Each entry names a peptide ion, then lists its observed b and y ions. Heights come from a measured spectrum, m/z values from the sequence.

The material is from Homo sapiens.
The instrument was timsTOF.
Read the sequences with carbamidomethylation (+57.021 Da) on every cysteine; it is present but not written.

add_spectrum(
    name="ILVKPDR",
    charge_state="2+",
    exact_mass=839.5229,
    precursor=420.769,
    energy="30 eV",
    Mz=[227.175, 290.146, 387.199, 515.294, 614.362, 727.446],
    int=[12, 13, 86, 100, 89, 29],
    annotation=["b2", "y2", "y3", "y4", "y5", "y6"]
)

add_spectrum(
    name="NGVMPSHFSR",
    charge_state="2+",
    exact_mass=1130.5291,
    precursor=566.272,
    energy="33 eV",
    Mz=[271.140, 409.219, 546.278, 633.310, 730.363, 861.404, 960.472, 1017.493],
    int=[49, 50, 32, 83, 100, 55, 31, 15],
    annotation=["b3", "y3", "y4", "y5", "y6", "y7", "y8", "y9"]
)

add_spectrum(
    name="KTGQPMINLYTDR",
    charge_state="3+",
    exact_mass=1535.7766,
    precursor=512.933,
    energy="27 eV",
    Mz=[256.645, 391.194, 391.196, 415.230, 512.283, 554.257, 573.802, 643.323, 667.341, 756.407, 781.384, 870.450, 894.468, 983.534],
    int=[49, 39, 35, 92, 21, 72, 5, 51, 100, 27, 32, 16, 26, 16],
    annotation=["b5++", "y3", "y6++", "b4", "b5", "y4", "b10++", "b6", "y5", "b7", "y6", "b8", "y7", "b9"]
)

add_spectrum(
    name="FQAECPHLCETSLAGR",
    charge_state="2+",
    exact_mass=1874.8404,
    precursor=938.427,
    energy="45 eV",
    Mz=[276.134, 347.171, 476.214, 503.294, 604.341, 636.245, 733.384, 893.415, 983.440, 1006.499, 1143.471, 1143.557, 1240.610, 1272.514],
    int=[100, 90, 84, 66, 62, 77, 87, 77, 39, 32, 43, 14, 48, 17],
    annotation=["b2", "b3", "b4", "y5", "y6", "b5", "y7", "y8", "b8", "y9", "b9", "y10", "y11", "b10"]
)

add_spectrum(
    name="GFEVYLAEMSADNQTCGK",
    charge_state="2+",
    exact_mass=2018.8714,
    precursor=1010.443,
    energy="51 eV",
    Mz=[334.140, 364.165, 433.208, 465.213, 596.271, 780.393, 822.341, 893.378, 909.435, 980.410, 1111.451, 1240.493, 1311.530, 1424.615],
    int=[54, 46, 51, 40, 41, 34, 23, 100, 30, 34, 44, 37, 41, 31],
    annotation=["b3", "y3", "b4", "y4", "b5", "b7", "y7", "y8", "b8", "y9", "y10", "y11", "y12", "y13"]
)

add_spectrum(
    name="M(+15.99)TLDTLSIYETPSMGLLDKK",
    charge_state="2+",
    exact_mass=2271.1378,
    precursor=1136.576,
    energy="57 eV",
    Mz=[477.201, 578.249, 673.424, 778.365, 804.465, 988.550, 1089.597, 1218.640, 1381.656, 1381.703],
    int=[94, 97, 100, 54, 65, 85, 63, 31, 28, 34],
    annotation=["b4", "b5", "y6", "b7", "y7", "y9", "y10", "y11", "b12", "y12"]
)

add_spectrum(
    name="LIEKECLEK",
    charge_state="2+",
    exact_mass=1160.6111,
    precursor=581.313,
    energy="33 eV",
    Mz=[227.175, 276.155, 356.218, 389.239, 549.270, 613.356, 678.313, 773.386, 806.408, 935.450, 1015.513, 1048.534],
    int=[44, 32, 45, 34, 62, 58, 62, 42, 76, 100, 5, 57],
    annotation=["b2", "y2", "b3", "y3", "y4", "b5", "y5", "b6", "y6", "y7", "b8", "y8"]
)

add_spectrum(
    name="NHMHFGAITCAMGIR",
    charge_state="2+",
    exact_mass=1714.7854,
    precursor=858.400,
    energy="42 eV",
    Mz=[252.109, 345.224, 383.150, 520.208, 667.277, 707.333, 724.298, 795.336, 808.380, 921.464, 992.502, 1049.523, 1196.591, 1333.650],
    int=[100, 86, 62, 54, 72, 78, 69, 14, 70, 78, 52, 68, 88, 64],
    annotation=["b2", "y3", "b3", "b4", "b5", "y6", "b6", "b7", "y7", "y8", "y9", "y10", "y11", "y12"]
)

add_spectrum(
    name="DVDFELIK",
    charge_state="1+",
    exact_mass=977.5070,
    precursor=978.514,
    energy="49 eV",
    Mz=[330.130, 373.281, 477.198, 502.324, 606.241, 649.392, 719.325, 764.419, 832.409, 863.487],
    int=[100, 39, 34, 24, 92, 29, 7, 24, 19, 16],
    annotation=["b3", "y3", "b4", "y4", "b5", "y5", "b6", "y6", "b7", "y7"]
)

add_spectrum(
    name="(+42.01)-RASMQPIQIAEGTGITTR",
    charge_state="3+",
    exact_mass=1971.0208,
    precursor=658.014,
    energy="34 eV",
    Mz=[357.188, 573.809, 616.287, 630.351, 678.878, 713.340, 713.361, 798.414, 826.424, 887.462, 1146.611, 1259.695, 1356.748],
    int=[84, 70, 22, 100, 42, 33, 54, 39, 90, 46, 17, 41, 46],
    annotation=["b3", "y11++", "b5", "y12++", "y13++", "b6", "b13++", "b15++", "b7", "y17++", "y11", "y12", "y13"]
)

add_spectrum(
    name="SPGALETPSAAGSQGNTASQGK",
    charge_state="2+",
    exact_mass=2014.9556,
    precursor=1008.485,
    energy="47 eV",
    Mz=[419.225, 555.277, 591.310, 656.325, 705.353, 762.374, 890.433, 977.465, 982.484, 1034.486, 1360.645],
    int=[57, 38, 39, 28, 60, 27, 52, 100, 36, 51, 39],
    annotation=["y4", "b6", "y6", "b7", "y7", "y8", "y9", "y10", "b11", "y11", "y15"]
)